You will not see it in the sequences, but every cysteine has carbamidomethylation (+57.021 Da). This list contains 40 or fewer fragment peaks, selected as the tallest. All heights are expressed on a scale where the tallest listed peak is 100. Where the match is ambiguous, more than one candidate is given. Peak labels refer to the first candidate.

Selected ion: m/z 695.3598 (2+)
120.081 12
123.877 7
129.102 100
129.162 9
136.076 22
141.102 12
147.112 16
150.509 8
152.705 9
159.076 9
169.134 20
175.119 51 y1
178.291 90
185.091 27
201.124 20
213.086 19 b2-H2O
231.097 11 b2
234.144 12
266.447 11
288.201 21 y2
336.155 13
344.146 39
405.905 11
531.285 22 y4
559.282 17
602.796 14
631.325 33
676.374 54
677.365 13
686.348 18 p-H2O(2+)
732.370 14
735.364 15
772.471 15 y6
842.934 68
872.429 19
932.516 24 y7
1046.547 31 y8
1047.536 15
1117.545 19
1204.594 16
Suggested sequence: ETINCLKNEIR - 99%
Elemental formula: C57H100N18O20S | Calculated mass: 1388.7082 Da | Matched intensity: 22% | Backbone bonds with an ion: 7 of 10 | From protein: YEATS domain-containing protein 4 (Yeats4, Q9CR11) | Position in protein: 206-216 | Species: Mus musculus | Precursor neutral mass: 1388.705 Da | Order not fixed by the main ion series: E1-T2, L6-K7, N8-E9

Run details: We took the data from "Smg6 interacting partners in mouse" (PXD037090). In terms of species, the sample is from Mus musculus. Recorded for this sample: material: chromatoid body from testis; genotype: control (Smg6 floxed, Ngn3-Cre negative); extract: DDX4 immunoprecipitation (chromatoid body isolation). Enzymatic digestion was performed using trypsin. Fragmentation: HCD; instrument: LTQ Orbitrap Elite.